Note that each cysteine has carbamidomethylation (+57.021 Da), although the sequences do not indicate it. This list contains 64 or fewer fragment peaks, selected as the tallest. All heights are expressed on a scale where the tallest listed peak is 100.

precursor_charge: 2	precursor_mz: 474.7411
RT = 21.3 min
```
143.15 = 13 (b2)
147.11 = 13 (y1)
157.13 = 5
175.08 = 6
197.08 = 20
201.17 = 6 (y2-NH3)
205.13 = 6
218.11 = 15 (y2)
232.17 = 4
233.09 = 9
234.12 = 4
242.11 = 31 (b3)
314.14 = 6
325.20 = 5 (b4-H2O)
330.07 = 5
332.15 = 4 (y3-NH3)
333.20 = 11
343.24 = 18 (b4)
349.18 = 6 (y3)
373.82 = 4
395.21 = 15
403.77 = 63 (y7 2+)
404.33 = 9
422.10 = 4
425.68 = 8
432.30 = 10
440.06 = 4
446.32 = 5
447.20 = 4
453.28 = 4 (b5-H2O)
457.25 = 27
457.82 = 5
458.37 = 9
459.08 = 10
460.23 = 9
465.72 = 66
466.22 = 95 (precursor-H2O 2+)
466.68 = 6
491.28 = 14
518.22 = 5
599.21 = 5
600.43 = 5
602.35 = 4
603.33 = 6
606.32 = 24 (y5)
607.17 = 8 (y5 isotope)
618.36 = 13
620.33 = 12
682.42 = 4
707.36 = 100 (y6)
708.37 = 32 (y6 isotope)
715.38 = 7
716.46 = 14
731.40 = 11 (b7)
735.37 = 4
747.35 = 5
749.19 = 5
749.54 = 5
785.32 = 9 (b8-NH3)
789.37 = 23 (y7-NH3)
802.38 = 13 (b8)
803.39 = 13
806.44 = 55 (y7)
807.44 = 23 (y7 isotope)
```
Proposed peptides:
#1 AAVTQEMAK 0.99
Modified residues: none | Molecular formula: C39H69N11O14S | Calculated monoisotopic mass: 947.4746 Da | Error: -7.3 ppm | Share of listed intensity explained: 59% | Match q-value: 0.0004 | Protein: Uncharacterized protein (AB1Y20_023415, A0AB34JFE1) | Location: 108-116 | Species: Prymnesium parvum | Neutral mass: 947.468 Da | Stretches of unproven order: Q5-E6

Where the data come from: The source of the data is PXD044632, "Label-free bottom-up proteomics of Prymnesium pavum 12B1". The sample material stems from Prymnesium parvum. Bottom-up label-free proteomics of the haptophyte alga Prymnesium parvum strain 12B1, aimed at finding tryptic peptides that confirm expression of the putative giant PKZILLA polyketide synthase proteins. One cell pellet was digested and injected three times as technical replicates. The sample: strain: 12B1; material: lyophilized cell pellet; extract: tryptic peptides (urea/SDS lysate). Protease used: trypsin. The measurements used Orbitrap Fusion as the mass spectrometer and CID for fragmentation. Fragment tolerance: 0.5 m/z.